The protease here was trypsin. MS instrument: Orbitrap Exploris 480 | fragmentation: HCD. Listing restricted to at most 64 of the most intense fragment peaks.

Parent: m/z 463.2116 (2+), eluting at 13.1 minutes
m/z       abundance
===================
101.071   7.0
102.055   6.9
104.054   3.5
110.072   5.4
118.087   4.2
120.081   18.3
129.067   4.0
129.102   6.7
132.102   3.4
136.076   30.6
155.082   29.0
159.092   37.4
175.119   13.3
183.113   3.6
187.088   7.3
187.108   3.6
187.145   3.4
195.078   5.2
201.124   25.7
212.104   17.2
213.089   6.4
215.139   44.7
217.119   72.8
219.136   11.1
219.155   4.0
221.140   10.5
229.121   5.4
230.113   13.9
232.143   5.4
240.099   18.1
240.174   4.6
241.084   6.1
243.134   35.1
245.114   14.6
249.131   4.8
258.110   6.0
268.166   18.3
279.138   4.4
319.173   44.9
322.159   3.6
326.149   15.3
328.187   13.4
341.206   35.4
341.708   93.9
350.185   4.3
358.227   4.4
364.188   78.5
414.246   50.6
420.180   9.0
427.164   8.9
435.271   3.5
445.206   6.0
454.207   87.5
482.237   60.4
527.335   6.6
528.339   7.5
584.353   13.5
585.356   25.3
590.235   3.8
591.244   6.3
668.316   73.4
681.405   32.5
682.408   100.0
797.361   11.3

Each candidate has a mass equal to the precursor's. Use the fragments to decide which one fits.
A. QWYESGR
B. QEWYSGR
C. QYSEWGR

It is B, QEWYSGR. Ion types: b and y; matched: 4 for A, 7 for B and 3 for C.

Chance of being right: 0.99
Peak assignments: 101.071 = a1, 102.055 = imm(E), 136.076 = imm(Y), 159.092 = imm(W), 175.119 = y1, 230.113 = a2, 232.143 = y2, 240.099 = b2-18, 241.084 = b2-17, 258.110 = b2, 319.173 = y3, 326.149 = y5-17^2, 427.164 = b3-17, 454.207 = prec-18^2, 482.237 = y4, 668.316 = y5, 797.361 = y6